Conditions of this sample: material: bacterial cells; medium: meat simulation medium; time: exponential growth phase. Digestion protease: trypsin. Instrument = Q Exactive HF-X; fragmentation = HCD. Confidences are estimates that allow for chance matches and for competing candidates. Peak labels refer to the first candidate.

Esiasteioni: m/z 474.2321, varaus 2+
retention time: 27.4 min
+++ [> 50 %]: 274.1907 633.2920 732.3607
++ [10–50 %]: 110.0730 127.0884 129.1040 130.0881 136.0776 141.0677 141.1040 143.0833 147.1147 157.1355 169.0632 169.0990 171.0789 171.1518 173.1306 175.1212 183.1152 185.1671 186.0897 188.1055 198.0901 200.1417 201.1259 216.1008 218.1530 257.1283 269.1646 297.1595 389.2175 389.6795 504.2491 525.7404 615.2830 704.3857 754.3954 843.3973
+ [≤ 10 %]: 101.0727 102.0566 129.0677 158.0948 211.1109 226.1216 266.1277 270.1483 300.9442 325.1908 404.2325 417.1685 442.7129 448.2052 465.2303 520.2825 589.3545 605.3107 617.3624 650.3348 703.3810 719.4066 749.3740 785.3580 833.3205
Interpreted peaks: 102.0566 (imm(E)); 158.0948 (y1-17); 175.1212 (y1); 188.1055 (a2); 198.0901 (b2-18); 216.1008 (b2); 274.1907 (y2); 297.1595 (b3-18); 389.2175 (y3); 465.2303 (prec-18^2); 504.2491 (y4); 615.2830 (y5-18); 633.2920 (y5); 732.3607 (y6)
Putative peptide: NTVEDDVR
Certainty: 0.99
Calculated monoisotopic mass: 946.4356 Da | Share of listed intensity explained: 40% | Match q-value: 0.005 | Source protein: DEAD/DEAH box helicase family protein (KII88_09180, A0AB35G1V1) | Position in protein: 858-865 | Organism: Leuconostoc gelidum | Order taken from the database: N1-T2